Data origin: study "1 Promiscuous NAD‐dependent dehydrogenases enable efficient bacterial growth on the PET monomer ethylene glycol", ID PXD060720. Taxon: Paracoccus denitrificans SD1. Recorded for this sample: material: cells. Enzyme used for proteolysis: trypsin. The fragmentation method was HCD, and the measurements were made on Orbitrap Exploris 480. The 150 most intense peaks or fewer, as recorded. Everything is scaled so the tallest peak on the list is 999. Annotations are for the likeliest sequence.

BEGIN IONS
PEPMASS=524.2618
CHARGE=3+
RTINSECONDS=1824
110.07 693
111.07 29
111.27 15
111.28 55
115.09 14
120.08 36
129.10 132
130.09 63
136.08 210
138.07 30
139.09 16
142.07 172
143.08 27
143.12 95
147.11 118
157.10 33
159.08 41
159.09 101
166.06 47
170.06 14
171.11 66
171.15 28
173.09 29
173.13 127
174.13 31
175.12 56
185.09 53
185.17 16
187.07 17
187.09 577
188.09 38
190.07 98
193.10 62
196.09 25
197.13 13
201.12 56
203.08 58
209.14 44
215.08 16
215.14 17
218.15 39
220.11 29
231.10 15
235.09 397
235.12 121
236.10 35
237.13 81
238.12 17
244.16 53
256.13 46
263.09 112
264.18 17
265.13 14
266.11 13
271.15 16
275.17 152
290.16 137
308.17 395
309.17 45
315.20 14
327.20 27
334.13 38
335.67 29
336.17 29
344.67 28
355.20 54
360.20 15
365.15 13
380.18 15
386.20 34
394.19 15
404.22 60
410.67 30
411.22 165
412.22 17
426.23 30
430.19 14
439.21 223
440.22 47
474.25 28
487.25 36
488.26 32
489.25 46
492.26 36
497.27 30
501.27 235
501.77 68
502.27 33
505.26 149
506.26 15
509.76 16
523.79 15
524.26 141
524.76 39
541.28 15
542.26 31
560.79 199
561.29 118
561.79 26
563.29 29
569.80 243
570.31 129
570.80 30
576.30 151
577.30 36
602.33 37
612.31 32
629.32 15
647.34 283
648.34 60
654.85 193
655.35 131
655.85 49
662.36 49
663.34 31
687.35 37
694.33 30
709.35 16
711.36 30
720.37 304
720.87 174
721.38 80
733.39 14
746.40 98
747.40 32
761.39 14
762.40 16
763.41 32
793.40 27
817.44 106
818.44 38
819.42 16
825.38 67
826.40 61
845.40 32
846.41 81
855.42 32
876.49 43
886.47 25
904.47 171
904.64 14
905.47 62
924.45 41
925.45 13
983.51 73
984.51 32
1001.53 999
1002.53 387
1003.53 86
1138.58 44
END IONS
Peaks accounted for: 110.07 imm H; 111.07 imm H M+1; 115.09 int AA-CO; 129.10 y_1-H2O; 130.09 y_1-NH3; 143.08 int AA; 143.12 int AV-CO; 147.11 y_1; 157.10 int PS-CO; 159.08 int SA; 171.11 int AV; 173.09 int AT; 185.09 int PS; 187.07 int EG; 201.12 y_2-NH3; 203.08 int MA; 209.14 int VH-CO; 218.15 y_2; 231.10 int TE; 235.09 a_2; 235.12 int HP; 236.10 a_2 M+1; 237.13 int VH; 238.12 int PSA-H2O; 256.13 int PSA; 263.09 b_2; 275.17 y_3; 308.17 int AVH; 309.17 int AVH M+1; 334.13 b_3; 355.20 int PSAV; 386.20 y_4-H2O; 426.23 int PSAVA; 439.21 int MAVH; 440.22 int MAVH M+1; 487.25 y_5-H2O; 492.26 y_11-H2O^2; 497.27 int PSAVAA; 501.27 y_11^2; 501.77 y_11^2 M+1; 502.27 y_11^2 M+2; 505.26 y_5; 560.79 y_12-H2O^2; 561.29 y_12-H2O^2 M+1; 561.79 y_12-H2O^2 M+2; 569.80 y_12^2; 576.30 y_6; 577.30 y_6 M+1; 629.32 y_7-H2O; 647.34 y_7; 648.34 y_7 M+1; 654.85 y_14^2; 655.35 y_14^2 M+1; 655.85 y_14^2 M+2; 711.36 y_15-H2O^2; 720.37 y_15^2; 720.87 y_15^2 M+1; 746.40 y_8; 747.40 y_8 M+1; 817.44 y_9; 825.38 b_8; 886.47 y_10-H2O; 904.47 y_10; 905.47 y_10 M+1; 924.45 b_9; 925.45 b_9 M+1; 983.51 y_11-H2O; 984.51 y_11-H2O M+1; 1001.53 y_11; 1002.53 y_11 M+1; 1003.53 y_11 M+2; 1138.58 y_12
Potential peptides:
  MMAVHPSAVAATEGAK	firm, 99%
Modified residues: none
Molecular formula: C66H111N19O21S2
Error: -0.5 ppm
Share of listed intensity explained: 68%
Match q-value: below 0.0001
Protein: Pseudouridine synthase (Pden_0790, A1B058)
Location: 210-225
Protein's organism: Paracoccus denitrificans
Neutral mass: 1569.764 Da
Order taken from the database: T12-E13